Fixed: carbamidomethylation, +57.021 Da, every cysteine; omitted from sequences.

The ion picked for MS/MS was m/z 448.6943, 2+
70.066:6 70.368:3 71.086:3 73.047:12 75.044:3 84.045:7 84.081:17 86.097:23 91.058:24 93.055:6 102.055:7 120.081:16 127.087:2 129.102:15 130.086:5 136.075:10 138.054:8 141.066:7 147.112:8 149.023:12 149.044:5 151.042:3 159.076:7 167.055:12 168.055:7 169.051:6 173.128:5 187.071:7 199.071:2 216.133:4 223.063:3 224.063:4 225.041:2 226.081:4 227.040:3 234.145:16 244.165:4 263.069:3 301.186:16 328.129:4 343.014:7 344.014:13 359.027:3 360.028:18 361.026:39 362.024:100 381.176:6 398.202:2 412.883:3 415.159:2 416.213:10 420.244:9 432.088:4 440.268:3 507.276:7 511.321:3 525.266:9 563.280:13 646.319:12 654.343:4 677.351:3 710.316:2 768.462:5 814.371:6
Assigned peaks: y1 +K (147.11), y2 +P (244.17), y3 +G (301.19), y4 +N[Deamidated] (416.21), y5 +F (563.28), y6 +M[Oxidation] (710.32), b2 +AD (187.07), y1-H2O (129.10), y1-NH3 (130.09), y4-H2O (398.20), y6-CH4SO (646.32), a2 (159.08), immonium P (70.07), immonium K-NH3 (84.08), immonium F (120.08)
Possible sequences:
1. ADM[Oxidation]FN[Deamidated]GPK: 0.95
PTMs: oxidation on M3 and deamidation on N5
Precursor error: -0.6 ppm
Matched intensity: 23%
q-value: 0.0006
Observed mass: 895.374 Da
Residues the ladder does not order: A1-D2

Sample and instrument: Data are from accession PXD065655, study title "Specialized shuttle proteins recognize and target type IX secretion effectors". The sample analysed here came from Flavobacterium johnsoniae. Experimental condition: strain: CJ1827 (streptomycin-resistant derivative of ATCC 17061); material: cell lysate; medium: Casitone Yeast Extract (CYE); extract: anti-GFP co-immunoprecipitation after DSSO cross-linking. Proteins were digested with trypsin. The spectra were recorded on Q Exactive Plus. Where isotope peaks gave a fragment's charge, it was converted to its singly charged m/z.